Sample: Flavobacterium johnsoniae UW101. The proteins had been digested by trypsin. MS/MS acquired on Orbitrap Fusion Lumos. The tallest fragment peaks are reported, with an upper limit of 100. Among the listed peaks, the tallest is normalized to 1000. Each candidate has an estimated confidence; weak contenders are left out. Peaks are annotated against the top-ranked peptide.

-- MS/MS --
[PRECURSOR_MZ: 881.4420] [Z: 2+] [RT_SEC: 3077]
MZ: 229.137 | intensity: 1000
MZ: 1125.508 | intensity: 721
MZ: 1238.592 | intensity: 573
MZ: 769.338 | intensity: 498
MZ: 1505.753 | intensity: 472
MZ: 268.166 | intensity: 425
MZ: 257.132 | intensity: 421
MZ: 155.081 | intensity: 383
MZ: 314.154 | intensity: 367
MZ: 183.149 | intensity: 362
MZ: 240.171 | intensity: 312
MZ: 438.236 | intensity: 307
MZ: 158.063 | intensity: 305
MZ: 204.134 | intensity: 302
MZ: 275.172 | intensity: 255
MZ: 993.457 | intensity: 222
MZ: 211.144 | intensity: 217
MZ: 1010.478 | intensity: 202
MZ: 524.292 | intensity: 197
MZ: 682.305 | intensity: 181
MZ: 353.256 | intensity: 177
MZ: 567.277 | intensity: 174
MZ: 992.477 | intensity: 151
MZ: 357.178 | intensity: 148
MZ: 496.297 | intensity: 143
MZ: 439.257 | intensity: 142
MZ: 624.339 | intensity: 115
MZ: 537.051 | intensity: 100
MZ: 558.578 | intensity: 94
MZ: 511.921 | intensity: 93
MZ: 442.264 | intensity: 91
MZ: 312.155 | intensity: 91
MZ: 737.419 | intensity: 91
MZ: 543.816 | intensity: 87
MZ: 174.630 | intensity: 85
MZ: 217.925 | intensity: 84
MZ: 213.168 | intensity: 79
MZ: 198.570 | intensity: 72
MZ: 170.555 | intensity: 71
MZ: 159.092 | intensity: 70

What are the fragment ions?
204.134  y2 +GK
275.172  y3 +A
438.236  y4 +Y
567.277  y5 +E
682.305  y6 +D
769.338  y7 +S
1010.478  y9 +QL
1125.508  y10 +D
1238.592  y11 +I
1505.753  y14 +GPI
158.063  b1 +[+26.0157]-M
257.132  b2 +V
314.154  b3 +G
524.292  b5 +PI
992.477  y9-H2O
993.457  y9-NH3
229.137  a2
496.297  a5
155.081  GP internal
183.149  PI-CO internal
211.144  PI internal
268.166  GPI internal
357.178  IDQ internal
439.257  PIID internal

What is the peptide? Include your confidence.
[+26.0157]-MVGPIIDQLSDEYAGK
Conf.: high